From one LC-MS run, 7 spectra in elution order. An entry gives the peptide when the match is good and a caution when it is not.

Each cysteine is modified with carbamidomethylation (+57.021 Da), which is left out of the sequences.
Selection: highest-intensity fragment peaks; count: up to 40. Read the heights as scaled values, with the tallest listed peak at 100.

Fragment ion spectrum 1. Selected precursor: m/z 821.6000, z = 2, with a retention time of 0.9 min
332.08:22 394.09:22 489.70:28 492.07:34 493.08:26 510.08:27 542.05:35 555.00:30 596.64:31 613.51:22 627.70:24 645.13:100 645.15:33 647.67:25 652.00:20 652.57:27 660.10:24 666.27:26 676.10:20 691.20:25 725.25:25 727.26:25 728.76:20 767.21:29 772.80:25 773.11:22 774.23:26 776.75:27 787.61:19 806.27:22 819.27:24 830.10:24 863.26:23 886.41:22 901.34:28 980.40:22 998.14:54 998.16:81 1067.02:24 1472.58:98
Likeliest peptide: none found

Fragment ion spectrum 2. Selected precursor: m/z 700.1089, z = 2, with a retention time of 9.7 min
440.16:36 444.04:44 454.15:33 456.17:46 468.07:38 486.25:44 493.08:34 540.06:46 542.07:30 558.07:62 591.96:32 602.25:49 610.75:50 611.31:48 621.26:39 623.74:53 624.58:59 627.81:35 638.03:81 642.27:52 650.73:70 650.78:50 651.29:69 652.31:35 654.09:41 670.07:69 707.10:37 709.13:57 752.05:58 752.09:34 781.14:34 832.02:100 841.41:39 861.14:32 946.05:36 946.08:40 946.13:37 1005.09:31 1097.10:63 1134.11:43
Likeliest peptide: unassigned

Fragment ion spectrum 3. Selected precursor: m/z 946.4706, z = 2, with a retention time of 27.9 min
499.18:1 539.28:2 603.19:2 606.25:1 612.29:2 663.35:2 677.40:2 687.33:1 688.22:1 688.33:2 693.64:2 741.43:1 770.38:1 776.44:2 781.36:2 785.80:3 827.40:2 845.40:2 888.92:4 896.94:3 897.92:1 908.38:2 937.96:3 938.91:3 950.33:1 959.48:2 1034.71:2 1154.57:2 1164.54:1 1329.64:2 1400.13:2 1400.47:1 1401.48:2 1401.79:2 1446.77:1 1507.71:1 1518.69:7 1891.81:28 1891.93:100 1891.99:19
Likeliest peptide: not identified

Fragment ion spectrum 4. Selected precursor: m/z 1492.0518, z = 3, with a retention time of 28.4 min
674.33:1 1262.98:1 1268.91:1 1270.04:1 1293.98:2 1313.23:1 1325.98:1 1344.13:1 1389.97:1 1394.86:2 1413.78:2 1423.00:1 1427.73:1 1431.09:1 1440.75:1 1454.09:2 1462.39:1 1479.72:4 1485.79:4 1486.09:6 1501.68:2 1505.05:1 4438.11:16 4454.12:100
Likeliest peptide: no peptide assigned

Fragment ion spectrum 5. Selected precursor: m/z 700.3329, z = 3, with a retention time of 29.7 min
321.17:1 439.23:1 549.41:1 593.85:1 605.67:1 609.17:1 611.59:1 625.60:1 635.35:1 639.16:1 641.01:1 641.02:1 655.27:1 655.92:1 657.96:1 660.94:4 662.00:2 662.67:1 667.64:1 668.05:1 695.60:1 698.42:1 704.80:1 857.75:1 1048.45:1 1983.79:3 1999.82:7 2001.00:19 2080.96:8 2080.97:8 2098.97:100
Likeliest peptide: KPSGS(+79.97)PDLWKLS(+79.97)PDQRK
Confidence: 45%
Close rivals: KPS(+79.97)GSPDLWKLS(+79.97)PDQRK (15%)
The doubt is over which residue is modified.
Matched peaks (first sequence):
b(5)-H3PO4: 439.23
b(9): 1048.45
prec: 2098.97

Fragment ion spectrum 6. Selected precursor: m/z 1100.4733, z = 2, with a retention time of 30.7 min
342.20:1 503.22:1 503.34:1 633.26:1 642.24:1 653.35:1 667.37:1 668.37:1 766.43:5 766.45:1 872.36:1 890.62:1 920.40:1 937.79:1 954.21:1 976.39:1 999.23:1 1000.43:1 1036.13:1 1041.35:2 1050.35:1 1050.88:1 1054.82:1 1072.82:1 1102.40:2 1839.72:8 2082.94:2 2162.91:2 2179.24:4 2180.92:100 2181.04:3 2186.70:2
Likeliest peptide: unknown

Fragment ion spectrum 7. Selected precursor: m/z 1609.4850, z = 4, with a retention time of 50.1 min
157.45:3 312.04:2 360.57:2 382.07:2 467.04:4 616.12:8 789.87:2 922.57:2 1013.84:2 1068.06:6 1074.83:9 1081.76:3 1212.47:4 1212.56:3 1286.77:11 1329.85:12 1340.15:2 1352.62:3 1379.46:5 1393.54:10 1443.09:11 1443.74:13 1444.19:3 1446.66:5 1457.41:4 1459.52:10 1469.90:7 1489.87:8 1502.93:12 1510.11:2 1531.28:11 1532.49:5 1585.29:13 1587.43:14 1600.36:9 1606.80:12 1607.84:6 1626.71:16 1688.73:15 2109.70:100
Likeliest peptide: not identified

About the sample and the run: Sample from Homo sapiens. The digestion used trypsin.